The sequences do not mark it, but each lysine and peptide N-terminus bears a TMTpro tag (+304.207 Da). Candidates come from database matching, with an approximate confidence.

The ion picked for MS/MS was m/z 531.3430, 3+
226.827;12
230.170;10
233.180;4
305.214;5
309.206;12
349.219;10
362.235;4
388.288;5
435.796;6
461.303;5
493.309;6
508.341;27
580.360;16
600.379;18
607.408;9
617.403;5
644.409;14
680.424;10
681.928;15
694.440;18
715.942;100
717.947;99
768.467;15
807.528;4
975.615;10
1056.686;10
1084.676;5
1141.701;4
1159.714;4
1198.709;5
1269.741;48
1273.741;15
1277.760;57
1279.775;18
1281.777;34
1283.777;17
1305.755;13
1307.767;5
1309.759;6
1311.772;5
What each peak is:
508.341	y(2) +GK
607.408	y(3) +V
694.440	y(4) +S
807.528	y(5) +I
975.615	y(7) +PA
362.235	b(1) +G
461.303	b(2) +V
617.403	b(3) +R
309.206	b(3)²⁺
493.309	b(7)²⁺
1084.676	b(8) +V
1141.701	b(9) +G
600.379	b(3)-NH3
349.219	b(4)-NH3²⁺
768.467	b(5)-NH3
1056.686	a(8)
305.214	tag ion
Proposed peptides:
- GVRPAISVGK, probability 0.99
Calculated mass: 1591.0067 Da; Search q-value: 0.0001; Organism: Bdellovibrio bacteriovorus; Observed mass: 1591.007 Da

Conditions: The sample under study is from Bdellovibrio bacteriovorus HD100. Sample details: strain: HD100 and K-12 MG1655; material: cell pellet; genotype: wild type; medium: Ca/HEPES buffer. The sample was digested using trypsin. Data were collected on Orbitrap Fusion Lumos.